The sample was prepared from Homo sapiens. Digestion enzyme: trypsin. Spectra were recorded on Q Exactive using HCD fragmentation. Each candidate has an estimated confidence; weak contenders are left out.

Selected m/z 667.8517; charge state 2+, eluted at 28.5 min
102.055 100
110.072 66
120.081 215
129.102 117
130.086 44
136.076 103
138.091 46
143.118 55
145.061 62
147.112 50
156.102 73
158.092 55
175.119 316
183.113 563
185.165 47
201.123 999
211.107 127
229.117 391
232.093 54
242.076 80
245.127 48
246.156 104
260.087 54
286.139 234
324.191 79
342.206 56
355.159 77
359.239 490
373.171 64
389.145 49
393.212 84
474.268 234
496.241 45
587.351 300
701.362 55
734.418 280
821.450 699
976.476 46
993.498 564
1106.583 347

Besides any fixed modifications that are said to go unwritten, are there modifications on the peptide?
Yes, it carries carbamidomethylation on D4.

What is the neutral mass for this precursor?
(m/z − 1.00728) × 2 = 1333.689 Da.

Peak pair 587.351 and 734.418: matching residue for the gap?
They sit 147.067 apart, and that matches phenylalanine (F) (residue mass 147.068).

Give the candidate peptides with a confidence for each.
{"EVLD(cam)SFLDLAR": 0.90}

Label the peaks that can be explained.
175.119 y1+
246.156 y2+
359.239 y3+
474.268 y4+
587.351 y5+
734.418 y6+
821.450 y7+
993.498 y8+
1106.583 y9+
229.117 b2+
342.206 b3+
158.092 y1-NH3+
211.107 b2-H2O+
324.191 b3-H2O+
496.241 b4-H2O+
102.055 a1+
201.123 a2+
232.093 internal D(cam)S-CO
242.076 internal D(cam)S-H2O
260.087 internal D(cam)S
286.139 internal LD(cam)
355.159 internal LD(cam)S-H2O
373.171 internal LD(cam)S
120.081 imm F

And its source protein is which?
Neutral amino acid transporter B(0) (SLC1A5, Q15758), residues 179 to 189.